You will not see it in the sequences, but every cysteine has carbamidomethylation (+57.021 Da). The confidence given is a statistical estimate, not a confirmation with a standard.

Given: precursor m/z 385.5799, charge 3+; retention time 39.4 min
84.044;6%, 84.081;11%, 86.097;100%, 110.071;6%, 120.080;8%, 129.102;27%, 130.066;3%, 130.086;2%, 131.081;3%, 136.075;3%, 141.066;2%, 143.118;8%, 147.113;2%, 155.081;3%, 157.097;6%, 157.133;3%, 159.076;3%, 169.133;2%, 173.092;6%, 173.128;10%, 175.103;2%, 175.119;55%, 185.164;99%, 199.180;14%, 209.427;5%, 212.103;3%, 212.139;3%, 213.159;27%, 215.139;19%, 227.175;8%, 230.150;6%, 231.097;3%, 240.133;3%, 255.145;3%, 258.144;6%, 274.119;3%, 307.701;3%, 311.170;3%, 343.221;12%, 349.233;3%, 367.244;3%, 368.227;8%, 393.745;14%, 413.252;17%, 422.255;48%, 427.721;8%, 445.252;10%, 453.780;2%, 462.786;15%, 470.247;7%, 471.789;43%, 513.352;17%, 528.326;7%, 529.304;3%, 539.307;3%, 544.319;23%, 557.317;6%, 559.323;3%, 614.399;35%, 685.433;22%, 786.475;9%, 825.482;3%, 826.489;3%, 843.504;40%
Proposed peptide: VLVGTATKPLR
Chance of being right: 0.99
PTMs: none; Molecular formula: C52H95N15O14; Calculated monoisotopic mass: 1153.7183 Da; Precursor mass error: -0.4 ppm; Intensity explained: 77%; Bonds covered: 8 of 10; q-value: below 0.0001; Order not fixed by the main ion series: K8-L10
Fragment assignments:
84.044;6% = ?, 84.081;11% = K-17 immonium, 86.097;100% = L/I immonium, 110.071;6% = ?, 120.080;8% = ?, 129.102;27% = VG-28 internal, 130.066;3% = ?, 130.086;2% = ?, 131.081;3% = GT-28 internal, 136.075;3% = ?, 141.066;2% = GT-18 internal, 143.118;8% = ?, 147.113;2% = ?, 155.081;3% = TA-18 internal, 157.097;6% = VG internal, 157.133;3% = ?, 159.076;3% = GT internal, 169.133;2% = ?, 173.092;6% = TA internal, 173.128;10% = ?, 175.103;2% = ?, 175.119;55% = y1, 185.164;99% = a2, 199.180;14% = ?, 209.427;5% = ?, 212.103;3% = ?, 212.139;3% = TK-18 internal, 213.159;27% = b2, 215.139;19% = ?, 227.175;8% = ?, 230.150;6% = TK internal, 231.097;3% = ?, 240.133;3% = VGT-18 internal, 255.145;3% = ?, 258.144;6% = VGT internal, 274.119;3% = ?, 307.701;3% = y5^2, 311.170;3% = ?, 343.221;12% = y6^2, 349.233;3% = ?, 367.244;3% = y3-18, 368.227;8% = y3-17, 393.745;14% = y7^2, 413.252;17% = y8-18^2, 422.255;48% = y8^2, 427.721;8% = ?, 445.252;10% = ?, 453.780;2% = ?, 462.786;15% = y9-18^2, 470.247;7% = ?, 471.789;43% = y9^2, 513.352;17% = y4, 528.326;7% = y10^2, 529.304;3% = ?, 539.307;3% = ?, 544.319;23% = ?, 557.317;6% = ?, 559.323;3% = ?, 614.399;35% = y5, 685.433;22% = y6, 786.475;9% = y7, 825.482;3% = ?, 826.489;3% = ?, 843.504;40% = y8

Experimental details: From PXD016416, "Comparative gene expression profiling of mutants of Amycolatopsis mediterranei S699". Sample source (organism): Amycolatopsis mediterranei S699. Conditions of this sample: material: cells. Proteins were subjected to digestion with trypsin. Data acquired on Q Exactive.